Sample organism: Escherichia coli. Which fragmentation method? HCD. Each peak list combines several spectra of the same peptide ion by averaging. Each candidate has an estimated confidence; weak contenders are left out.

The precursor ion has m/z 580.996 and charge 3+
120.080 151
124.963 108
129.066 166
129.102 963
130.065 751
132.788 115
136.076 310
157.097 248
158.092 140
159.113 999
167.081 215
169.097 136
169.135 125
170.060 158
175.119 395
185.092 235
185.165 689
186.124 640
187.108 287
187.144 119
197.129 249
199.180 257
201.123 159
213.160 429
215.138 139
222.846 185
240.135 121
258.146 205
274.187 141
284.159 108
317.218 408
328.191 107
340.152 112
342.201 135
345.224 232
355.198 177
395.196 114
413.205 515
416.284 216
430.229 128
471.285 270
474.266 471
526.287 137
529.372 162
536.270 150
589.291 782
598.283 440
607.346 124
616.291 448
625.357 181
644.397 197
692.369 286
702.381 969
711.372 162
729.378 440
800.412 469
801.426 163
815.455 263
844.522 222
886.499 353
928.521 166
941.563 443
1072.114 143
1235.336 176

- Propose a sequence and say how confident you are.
  KEGEATLAPSLDLVGKI
Conf.: 99%

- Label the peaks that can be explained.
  {"y3": 317.218, "y3++": 159.113, "y4": 416.284, "y5": 529.372, "y6": 644.397, "y8": 844.522, "y9": 941.563, "y9++": 471.285, "b2": 258.146, "b6": 616.291, "b7": 729.378, "b8": 800.412, "b2-H2O": 240.135, "b6-H2O": 598.283, "b7-H2O": 711.372, "DLV internal": 328.191, "LDL internal": 342.201, "PSLD internal": 413.205, "PSLDL internal": 526.287, "PSLDLV internal": 625.357, "b8 M+1": 801.426}

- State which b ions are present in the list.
  b2, b6, b7 and b8.

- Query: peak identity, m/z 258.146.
  The identity of the m/z 258.146 peak is b2: the first 2 residues (KE), charge 1+.